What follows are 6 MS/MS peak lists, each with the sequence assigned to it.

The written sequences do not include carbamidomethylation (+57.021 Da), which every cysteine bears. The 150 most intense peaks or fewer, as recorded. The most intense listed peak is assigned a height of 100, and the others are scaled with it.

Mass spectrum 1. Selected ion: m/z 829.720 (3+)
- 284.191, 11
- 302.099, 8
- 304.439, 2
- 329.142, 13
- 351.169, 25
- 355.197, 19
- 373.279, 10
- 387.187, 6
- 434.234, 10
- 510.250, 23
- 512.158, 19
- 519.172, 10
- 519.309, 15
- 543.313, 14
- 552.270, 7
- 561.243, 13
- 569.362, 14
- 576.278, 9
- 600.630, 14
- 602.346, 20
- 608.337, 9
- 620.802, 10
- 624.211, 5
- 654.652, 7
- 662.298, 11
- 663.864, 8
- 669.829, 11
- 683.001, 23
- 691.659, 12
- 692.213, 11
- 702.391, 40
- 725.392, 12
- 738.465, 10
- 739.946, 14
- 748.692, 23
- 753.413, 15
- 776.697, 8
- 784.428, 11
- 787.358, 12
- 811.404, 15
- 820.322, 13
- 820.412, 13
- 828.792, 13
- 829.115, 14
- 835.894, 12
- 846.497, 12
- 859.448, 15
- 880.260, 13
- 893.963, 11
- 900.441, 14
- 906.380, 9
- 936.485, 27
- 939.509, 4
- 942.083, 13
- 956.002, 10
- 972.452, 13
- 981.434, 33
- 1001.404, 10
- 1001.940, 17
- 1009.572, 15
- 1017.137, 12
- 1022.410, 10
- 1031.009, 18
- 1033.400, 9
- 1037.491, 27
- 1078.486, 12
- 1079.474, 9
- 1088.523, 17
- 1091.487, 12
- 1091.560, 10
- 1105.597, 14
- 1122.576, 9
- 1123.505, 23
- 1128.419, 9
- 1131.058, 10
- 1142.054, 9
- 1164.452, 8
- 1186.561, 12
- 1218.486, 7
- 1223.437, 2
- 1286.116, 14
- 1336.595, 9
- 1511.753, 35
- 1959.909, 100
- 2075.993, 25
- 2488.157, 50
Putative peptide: EDGILCCQGECQWLHLDLIK (90%)
Mods: only the fixed ones
Molecular formula: C106H167N29O34S3
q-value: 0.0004
Residues the ladder does not order: E1-G3, E10-Q12, W13-L14, H15-D17, L18-K20
Assignments: 373.279: y3+ | 738.465: y6+ | 519.309: y8++ | 1511.753: y12+ | 820.412: y13++ | 900.441: y14++ | 1959.909: y15+ | 302.099: b3+ | 1033.400: b9+ | 811.404: y13-H2O++ | 510.250: b5-H2O+

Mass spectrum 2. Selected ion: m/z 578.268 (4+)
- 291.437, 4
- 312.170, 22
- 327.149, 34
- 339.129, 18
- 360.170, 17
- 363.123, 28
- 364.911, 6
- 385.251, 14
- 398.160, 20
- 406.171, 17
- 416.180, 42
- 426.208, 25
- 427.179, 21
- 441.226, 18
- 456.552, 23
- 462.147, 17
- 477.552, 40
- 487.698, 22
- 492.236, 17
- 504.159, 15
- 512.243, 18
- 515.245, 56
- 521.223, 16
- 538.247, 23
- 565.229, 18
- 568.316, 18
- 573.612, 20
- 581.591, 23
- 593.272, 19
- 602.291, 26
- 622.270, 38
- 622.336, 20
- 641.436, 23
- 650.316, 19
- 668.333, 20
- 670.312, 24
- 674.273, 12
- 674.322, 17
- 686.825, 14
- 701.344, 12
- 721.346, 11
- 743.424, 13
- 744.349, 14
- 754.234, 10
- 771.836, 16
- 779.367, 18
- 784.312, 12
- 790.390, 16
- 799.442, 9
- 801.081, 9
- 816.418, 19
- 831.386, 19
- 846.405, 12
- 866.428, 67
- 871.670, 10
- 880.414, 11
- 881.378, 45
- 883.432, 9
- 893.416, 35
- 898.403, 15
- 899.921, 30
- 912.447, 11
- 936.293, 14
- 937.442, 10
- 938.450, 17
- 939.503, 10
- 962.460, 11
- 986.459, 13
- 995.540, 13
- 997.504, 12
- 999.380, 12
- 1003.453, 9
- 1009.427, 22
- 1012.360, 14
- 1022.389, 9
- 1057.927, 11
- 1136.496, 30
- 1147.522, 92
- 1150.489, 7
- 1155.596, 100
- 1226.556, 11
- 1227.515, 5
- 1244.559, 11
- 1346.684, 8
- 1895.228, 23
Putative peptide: HMFVHTGEKPHQCSICWR (90%)
Mods: only the fixed ones
Molecular formula: C100H148N32O26S3
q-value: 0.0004
Residues the ladder does not order: H1-F3, H5-T6, G7-K9, P10-H11, S14-I15, C16-R18
Assignments: 521.223: y3+ | 721.346: y5+ | 881.378: y6+ | 1009.427: y7+ | 622.270: y9++ | 779.367: y12++ | 898.403: y14++ | 416.180: b3+ | 515.245: b4+ | 565.229: y8-NH3++ | 398.160: b3-H2O+ | 1147.522: b10-NH3+

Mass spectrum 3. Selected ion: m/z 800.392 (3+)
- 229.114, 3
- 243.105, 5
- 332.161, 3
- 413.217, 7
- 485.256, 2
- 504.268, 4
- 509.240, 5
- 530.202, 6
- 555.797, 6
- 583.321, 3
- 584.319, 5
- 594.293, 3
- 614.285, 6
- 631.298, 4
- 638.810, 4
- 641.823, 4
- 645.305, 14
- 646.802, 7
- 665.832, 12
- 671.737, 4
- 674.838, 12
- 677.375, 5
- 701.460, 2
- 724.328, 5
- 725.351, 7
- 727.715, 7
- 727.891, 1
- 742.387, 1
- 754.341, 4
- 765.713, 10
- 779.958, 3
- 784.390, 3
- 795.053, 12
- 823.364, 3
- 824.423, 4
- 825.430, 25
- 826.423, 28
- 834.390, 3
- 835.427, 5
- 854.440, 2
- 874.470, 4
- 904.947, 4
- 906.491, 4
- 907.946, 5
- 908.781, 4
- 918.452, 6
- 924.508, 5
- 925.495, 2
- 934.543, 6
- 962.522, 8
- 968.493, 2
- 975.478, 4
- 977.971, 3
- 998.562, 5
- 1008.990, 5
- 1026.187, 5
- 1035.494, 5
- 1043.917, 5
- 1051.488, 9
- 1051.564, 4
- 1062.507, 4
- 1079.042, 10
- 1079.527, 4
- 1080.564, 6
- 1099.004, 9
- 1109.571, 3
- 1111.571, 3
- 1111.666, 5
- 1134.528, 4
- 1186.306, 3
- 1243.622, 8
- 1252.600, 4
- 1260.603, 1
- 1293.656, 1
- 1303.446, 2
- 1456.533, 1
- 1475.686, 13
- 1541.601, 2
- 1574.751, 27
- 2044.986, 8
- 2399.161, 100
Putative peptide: TTFDKLETDTHWVPVSWLHS (90%)
Mods: none
Molecular formula: C111H159N27O33
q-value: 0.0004
Residues the ladder does not order: T1-E7, T8-D9, T10-H11, P14-L18, H19-S20
Assignments: 243.105: y2+ | 825.430: y7+ | 413.217: y7++ | 924.508: y8+ | 555.797: y9++ | 674.838: y11++ | 835.427: b7+ | 1051.488: b9+ | 645.305: b11++ | 1475.686: b12+ | 1574.751: b13+ | 1079.042: b18++ | 906.491: y8-H2O+ | 665.832: y11-H2O++ | 332.161: b3-H2O+ | 918.452: b8-H2O+ | 1134.528: b10-H2O+ | 2399.161: precursor+

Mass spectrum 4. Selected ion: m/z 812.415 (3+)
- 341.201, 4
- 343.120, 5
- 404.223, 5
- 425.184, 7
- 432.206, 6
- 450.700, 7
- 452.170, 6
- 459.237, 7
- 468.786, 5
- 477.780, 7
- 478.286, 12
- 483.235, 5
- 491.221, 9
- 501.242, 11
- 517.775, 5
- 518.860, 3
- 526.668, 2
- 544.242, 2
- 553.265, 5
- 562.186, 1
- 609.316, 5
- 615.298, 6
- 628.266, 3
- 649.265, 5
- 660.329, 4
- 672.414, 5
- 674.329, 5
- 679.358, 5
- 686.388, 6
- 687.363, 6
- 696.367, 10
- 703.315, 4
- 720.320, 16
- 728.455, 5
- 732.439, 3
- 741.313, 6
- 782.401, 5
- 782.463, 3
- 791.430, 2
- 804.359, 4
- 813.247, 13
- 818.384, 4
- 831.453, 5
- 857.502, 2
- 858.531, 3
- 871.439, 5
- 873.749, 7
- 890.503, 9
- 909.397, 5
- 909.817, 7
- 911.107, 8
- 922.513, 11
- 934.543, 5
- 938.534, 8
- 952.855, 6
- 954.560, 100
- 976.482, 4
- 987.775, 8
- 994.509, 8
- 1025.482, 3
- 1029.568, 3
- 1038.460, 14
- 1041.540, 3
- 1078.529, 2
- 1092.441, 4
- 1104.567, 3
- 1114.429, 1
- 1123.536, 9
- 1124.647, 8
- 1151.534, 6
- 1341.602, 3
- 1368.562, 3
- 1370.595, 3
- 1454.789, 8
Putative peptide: DGSTVM(+15.99)LGGFGLCGIPENLIGALK (90%)
Mods: oxidation on M6
Molecular formula: C106H175N27O34S2
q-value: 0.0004
Residues the ladder does not order: D1-L7, G8-F10, N18-K24
Assignments: 728.455: y7+ | 857.502: y8+ | 954.560: y9+ | 477.780: y9++ | 1124.647: y11+ | 1454.789: y14+ | 720.320: b7+ | 1038.460: b11+ | 1151.534: b12+ | 1368.562: b14+ | 468.786: y9-H2O++ | 343.120: b4-H2O+ | 1123.536: a12+

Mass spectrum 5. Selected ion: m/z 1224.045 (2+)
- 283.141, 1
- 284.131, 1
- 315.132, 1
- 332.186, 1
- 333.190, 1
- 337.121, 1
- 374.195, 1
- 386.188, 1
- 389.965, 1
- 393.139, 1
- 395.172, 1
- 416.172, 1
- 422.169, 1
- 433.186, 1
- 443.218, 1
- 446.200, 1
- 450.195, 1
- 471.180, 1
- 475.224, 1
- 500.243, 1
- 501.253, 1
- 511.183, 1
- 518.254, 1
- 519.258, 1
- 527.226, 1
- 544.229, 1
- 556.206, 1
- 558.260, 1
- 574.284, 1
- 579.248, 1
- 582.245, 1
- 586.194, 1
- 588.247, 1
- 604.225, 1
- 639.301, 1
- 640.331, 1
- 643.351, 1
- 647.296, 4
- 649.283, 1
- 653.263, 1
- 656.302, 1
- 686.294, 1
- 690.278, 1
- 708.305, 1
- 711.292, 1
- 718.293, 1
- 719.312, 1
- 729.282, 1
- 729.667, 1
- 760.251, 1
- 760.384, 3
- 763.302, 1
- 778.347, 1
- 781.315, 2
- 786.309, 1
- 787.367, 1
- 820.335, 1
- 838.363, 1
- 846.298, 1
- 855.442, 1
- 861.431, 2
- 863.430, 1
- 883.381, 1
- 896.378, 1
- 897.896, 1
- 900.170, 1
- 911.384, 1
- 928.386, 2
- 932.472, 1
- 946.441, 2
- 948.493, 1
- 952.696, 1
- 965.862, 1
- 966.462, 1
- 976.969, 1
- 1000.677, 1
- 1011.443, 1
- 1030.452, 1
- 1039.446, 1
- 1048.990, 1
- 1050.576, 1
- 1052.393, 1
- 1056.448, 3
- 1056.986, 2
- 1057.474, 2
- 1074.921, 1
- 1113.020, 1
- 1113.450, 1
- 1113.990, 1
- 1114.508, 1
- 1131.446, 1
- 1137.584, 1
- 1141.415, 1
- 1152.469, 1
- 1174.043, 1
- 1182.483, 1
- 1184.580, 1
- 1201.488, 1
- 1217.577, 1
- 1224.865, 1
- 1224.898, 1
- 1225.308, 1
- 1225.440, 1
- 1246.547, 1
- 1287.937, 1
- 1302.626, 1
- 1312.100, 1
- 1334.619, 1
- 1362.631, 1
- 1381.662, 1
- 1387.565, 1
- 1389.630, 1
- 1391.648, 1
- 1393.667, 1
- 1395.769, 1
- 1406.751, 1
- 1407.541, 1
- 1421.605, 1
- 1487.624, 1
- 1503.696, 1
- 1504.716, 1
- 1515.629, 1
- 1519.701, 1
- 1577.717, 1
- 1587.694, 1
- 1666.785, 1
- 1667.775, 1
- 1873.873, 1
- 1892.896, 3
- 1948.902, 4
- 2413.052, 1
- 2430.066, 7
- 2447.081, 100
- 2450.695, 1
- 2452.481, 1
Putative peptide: GYDYGPQFQGICEATLEGEQGK (90%)
Mods: only the fixed ones
Molecular formula: C106H155N27O38S
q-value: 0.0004
Residues the ladder does not order: G1-Y2, D3-Y4, I11-E13, G18-K22
Assignments: 518.254: y5+ | 647.296: y6+ | 760.384: y7+ | 861.431: y8+ | 932.472: y9+ | 1334.619: y12+ | 1391.648: y13+ | 1519.701: y14+ | 1666.785: y15+ | 946.441: y17++ | 1948.902: y18+ | 1113.990: y20++ | 556.206: b5+ | 653.263: b6+ | 781.315: b7+ | 928.386: b8+ | 1056.448: b9+ | 1113.450: b10+ | 1515.629: b13+ | 443.218: y4-H2O+ | 500.243: y5-H2O+ | 1873.873: y17-H2O+ | 763.302: b7-H2O+ | 1487.624: a13+ | 2447.081: precursor+ | 1667.775: y15+ iso1

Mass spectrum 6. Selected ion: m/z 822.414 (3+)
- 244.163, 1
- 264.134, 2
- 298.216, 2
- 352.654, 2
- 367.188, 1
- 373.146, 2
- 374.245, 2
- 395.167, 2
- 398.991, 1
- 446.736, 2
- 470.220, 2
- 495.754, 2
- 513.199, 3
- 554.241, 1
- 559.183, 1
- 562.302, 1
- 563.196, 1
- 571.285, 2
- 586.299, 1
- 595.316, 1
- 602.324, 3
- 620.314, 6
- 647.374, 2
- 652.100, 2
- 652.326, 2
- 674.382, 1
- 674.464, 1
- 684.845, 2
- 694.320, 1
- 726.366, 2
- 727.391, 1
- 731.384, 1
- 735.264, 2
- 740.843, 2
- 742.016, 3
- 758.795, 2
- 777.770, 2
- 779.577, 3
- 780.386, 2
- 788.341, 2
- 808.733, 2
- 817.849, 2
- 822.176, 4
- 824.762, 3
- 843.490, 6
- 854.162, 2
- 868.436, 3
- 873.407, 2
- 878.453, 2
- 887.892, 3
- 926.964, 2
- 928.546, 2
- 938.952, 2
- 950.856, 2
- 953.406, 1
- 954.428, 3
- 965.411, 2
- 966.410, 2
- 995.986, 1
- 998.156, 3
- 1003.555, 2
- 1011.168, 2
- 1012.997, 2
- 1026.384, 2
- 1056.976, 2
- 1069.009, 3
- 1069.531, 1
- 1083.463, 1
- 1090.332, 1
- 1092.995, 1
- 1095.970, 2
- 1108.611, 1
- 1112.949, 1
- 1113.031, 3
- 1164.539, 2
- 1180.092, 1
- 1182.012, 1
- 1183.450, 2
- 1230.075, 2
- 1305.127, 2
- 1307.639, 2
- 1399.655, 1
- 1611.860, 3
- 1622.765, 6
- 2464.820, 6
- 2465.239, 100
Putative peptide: KLSFHNLQEEMHQLQGQLER (90%)
Mods: none
Molecular formula: C106H169N33O33S
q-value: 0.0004
Residues the ladder does not order: K1-S3, F4-H5, L7-E9, M11-Q13, G16-R20
Assignments: 602.324: y5+ | 620.314: y10++ | 684.845: y11++ | 926.964: y15++ | 1069.009: y17++ | 727.391: b6+ | 1622.765: b13+ | 868.436: b14++ | 740.843: y12-NH3++ | 2465.239: precursor+

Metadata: Derived from Mus musculus. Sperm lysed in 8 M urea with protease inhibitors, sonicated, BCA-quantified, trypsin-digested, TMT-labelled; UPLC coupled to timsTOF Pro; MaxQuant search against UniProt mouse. Digestion was done with trypsin. Instrument | timsTOF Pro. Note that fragments of known charge are reported as if singly charged.